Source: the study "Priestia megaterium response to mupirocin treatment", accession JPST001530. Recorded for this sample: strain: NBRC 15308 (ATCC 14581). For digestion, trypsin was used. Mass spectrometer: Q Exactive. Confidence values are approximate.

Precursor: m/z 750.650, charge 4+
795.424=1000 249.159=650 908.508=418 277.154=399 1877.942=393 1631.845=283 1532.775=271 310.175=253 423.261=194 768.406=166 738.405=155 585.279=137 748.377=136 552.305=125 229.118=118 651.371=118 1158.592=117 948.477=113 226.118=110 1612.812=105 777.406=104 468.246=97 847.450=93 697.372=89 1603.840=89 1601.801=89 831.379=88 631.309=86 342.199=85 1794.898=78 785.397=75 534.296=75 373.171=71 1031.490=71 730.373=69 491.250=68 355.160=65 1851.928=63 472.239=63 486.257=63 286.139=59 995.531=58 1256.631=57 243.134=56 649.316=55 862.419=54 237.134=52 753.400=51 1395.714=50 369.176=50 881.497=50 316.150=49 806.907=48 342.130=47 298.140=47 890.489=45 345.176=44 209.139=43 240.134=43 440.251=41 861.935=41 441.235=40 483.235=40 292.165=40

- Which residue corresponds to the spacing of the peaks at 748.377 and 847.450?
  Observed 99.073, residue mass 99.068, matched to valine (V).

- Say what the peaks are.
  310.18 y2 | 423.26 y3 | 552.31 y4 | 651.37 y5 | 738.41 y6 | 795.42 y7 | 908.51 y8 | 277.15 b2 | 491.25 b4 | 748.38 b6 | 847.45 b7 | 1395.71 b12 | 1532.78 b13 | 1631.85 b14 | 1794.90 b15 | 948.48 b16++ | 292.17 y2-H2O | 534.30 y4-H2O | 777.41 y7-H2O | 890.49 y8-H2O | 730.37 b6-H2O | 1877.94 b16-H2O | 249.16 a2 | 1603.84 a14 | 209.14 int(HV-CO) | 229.12 int(EV) | 237.13 int(HV) | 243.13 int(EL) | 298.14 int(EVS-H2O) | 316.15 int(EVS) | 355.16 int(DKE-H2O) | 373.17 int(DKE) | 472.24 int(VDKE)

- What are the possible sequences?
  YIVDKEVSLGYQHVYTPVLGSVELYK
Probability: 99%
Probably mixed in: IIGDIQPDEIYNLAAQSHVR/3 at m/z 751.39, with 697.37 y6 | 768.41 y7 | 881.50 y8 | 995.53 y9 | 1612.81 y14